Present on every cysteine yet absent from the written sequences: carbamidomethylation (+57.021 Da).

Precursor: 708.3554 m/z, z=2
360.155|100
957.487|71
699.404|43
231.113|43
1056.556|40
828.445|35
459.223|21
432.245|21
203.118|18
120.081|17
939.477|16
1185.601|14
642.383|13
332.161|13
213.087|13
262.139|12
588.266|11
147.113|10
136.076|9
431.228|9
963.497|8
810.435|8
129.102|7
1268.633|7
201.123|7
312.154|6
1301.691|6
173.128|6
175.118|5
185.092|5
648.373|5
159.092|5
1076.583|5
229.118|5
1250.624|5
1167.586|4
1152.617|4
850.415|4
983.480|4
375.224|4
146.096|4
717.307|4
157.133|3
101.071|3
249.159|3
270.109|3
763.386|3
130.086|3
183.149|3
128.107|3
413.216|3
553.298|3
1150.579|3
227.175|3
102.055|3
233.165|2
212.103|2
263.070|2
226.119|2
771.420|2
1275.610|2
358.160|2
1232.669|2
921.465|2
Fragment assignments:
m/z 147.113: y1
m/z 262.139: y2
m/z 375.224: y3
m/z 432.245: y4
m/z 642.383: y6
m/z 699.404: y7
m/z 828.445: y8
m/z 957.487: y9
m/z 1056.556: y10
m/z 1185.601: y11
m/z 231.113: b2
m/z 360.155: b3
m/z 459.223: b4
m/z 588.266: b5
m/z 717.307: b6
m/z 129.102: y1-H2O
m/z 130.086: y1-NH3
m/z 810.435: y8-H2O
m/z 939.477: y9-H2O
m/z 1167.586: y11-H2O
m/z 146.096: a1
m/z 203.118: a2
m/z 332.161: a3
m/z 431.228: a4
m/z 201.123: internal-EV-CO
m/z 229.118: internal-EV
m/z 358.160: internal-EVE
m/z 102.055: imm. E
m/z 120.081: imm. F
Likeliest peptide: (+26.02)-FGEVEEGPLGLDK
How sure: uncertain
Also possible: none found
Neutral mass: 1414.696 Da

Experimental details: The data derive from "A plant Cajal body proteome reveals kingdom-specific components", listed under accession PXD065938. Taxon: Nicotiana benthamiana. Sample conditions: material: leaf nuclear fractions and isolated Cajal bodies; extract: fluorescence-activated sorted nuclei and particles, crosslink reversed; method: label-free, Orbitrap Exploris 480, top20 HCD; pooled peak list. Protein cleavage by trypsin. The peak lists were processed by MaxQuant, which moves fragments of known charge to their 1+ m/z.